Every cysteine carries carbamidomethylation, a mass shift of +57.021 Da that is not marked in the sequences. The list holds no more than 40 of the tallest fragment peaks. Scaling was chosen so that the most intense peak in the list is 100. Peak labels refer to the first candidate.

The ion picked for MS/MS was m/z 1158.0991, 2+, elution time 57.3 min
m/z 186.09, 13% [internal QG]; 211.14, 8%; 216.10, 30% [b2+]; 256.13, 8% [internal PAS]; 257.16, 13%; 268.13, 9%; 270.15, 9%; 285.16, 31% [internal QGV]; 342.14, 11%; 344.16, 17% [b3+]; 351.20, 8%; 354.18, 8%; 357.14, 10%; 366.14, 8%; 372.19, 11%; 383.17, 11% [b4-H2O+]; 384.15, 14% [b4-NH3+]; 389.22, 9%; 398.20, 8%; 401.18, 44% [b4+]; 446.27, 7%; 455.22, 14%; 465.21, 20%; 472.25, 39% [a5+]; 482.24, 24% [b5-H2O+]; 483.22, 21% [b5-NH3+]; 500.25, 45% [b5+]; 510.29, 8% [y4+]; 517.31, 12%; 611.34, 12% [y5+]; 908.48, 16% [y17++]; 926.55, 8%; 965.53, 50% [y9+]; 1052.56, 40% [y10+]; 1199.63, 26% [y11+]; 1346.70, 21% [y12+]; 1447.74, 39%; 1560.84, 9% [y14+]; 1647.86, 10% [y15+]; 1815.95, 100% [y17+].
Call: SQQGVPASITFFSPSGLTYSLK
Confidence: 0.99
Precursor mass error: -0.4 ppm
From protein: Uroporphyrinogen-III synthase (Mgu, P10746)
Position in protein: 185-206
Organism: Homo sapiens

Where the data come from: The sample was obtained from Homo sapiens. Acquired with HCD fragmentation.